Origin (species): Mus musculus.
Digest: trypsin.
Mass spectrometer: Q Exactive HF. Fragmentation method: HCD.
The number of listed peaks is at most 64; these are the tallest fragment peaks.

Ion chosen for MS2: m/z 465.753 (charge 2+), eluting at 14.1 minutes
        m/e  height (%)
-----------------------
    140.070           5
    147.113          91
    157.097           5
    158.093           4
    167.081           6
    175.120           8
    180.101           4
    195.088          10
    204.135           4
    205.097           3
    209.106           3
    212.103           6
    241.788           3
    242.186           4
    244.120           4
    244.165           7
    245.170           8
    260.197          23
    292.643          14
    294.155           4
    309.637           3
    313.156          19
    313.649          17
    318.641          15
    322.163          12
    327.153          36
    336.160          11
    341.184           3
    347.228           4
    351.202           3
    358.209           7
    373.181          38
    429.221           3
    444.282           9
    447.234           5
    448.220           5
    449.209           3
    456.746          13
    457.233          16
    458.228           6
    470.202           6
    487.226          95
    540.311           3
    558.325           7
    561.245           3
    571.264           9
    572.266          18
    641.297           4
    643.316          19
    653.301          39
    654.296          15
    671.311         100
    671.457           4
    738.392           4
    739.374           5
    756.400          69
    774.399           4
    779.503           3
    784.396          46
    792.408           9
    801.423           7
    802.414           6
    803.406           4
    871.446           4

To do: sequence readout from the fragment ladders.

Precursor m/z = 465.753, charge = 2+, neutral mass = 929.491 Da.

y series, reading in from the C-terminus, initial value water plus a proton (19.018):
y1 147.113: +128.095 = K
y2 260.197: +113.084 = L/I
y3 347.228: +87.031 = S
y4 444.282: +97.054 = P
y5 558.325: +114.043 = N
y7 774.399: +216.074 = possibly D + T, or E + S
Spacing between the final y ion and MH+: 156.10 = R

b fragments, read from the N-terminus, starting with one proton (1.007):
b? 373.181: +372.174 = a gap consistent with W + W
b? 487.226: +114.045 = N
b? 671.311: +184.085 = possibly P + S
b? 784.396: +113.085 = L/I
Final b -> MH+ less water: 128.09 = K

That gives R[gap 216.074]NPSLK; these steps do not settle the rest. Read L as L or I.

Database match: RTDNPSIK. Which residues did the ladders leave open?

Gap 216.074 -> TD (216.075)
The whole peptide comes to 929.493 Da, against 929.491 measured.

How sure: 0.99
Annotated peaks:
* 147.113 = y1
* 212.103 = internal NP
* 242.186 = y2-H2O
* 244.120 = b4++
* 260.197 = y2
* 292.643 = b5++
* 327.153 = b6-H2O++
* 336.160 = b6++
* 347.228 = y3
* 373.181 = b3
* 444.282 = y4
* 456.746 = prec-H2O++
* 470.202 = b4-NH3
* 487.226 = b4
* 540.311 = y5-H2O
* 558.325 = y5
* 643.316 = a6
* 653.301 = b6-H2O
* 671.311 = b6
* 756.400 = a7
* 774.399 = y7
* 784.396 = b7